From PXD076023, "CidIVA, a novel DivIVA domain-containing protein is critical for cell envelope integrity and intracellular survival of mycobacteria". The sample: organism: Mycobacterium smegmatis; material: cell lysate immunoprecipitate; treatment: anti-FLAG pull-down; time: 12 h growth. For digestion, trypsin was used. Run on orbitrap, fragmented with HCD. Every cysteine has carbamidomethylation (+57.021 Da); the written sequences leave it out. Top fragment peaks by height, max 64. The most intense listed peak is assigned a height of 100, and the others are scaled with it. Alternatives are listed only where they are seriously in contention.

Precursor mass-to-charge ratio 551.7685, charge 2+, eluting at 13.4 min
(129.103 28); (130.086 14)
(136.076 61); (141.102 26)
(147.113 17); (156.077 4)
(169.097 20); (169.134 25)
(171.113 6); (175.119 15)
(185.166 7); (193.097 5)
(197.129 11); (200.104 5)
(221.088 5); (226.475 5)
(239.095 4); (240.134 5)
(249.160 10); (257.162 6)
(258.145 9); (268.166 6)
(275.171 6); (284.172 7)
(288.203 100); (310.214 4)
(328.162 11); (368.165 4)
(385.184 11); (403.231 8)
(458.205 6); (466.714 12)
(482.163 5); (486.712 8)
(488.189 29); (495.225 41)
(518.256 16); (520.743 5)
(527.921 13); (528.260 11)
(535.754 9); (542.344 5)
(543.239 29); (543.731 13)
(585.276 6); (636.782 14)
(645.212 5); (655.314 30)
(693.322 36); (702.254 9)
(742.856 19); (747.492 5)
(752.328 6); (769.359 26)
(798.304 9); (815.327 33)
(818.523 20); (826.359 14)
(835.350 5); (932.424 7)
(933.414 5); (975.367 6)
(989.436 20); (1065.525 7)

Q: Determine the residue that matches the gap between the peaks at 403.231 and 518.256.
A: The two peaks differ by 115.025; this matches aspartate (D), residue mass 115.027.

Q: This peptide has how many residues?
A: 9 residues.

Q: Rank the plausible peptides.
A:
1) LGYNHDDLR 99%

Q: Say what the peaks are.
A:
288.20	y2
136.08	imm(Y)
495.23	y8++
815.33	b7
655.31	y5
769.36	y6
989.44	y8
518.26	y4
175.12	y1
466.71	y7++
385.18	y6++
328.16	y5++
798.30	b7-NH3
403.23	y3
486.71	y8-NH3++
932.42	y7
458.21	y7-NH3++
171.11	b2
752.33	y6-NH3
585.28	b5
482.16	internal-NHDD

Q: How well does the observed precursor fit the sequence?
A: Since the calculated m/z is 551.7674, the error works out to +1.9 ppm.

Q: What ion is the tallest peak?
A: m/z 288.203: y2, the last 2 residues (LR), charge 1+.

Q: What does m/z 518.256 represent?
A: The identity of the m/z 518.256 peak is y4: the last 4 residues (DDLR), charge 1+.

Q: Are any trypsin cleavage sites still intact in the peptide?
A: Zero missed sites.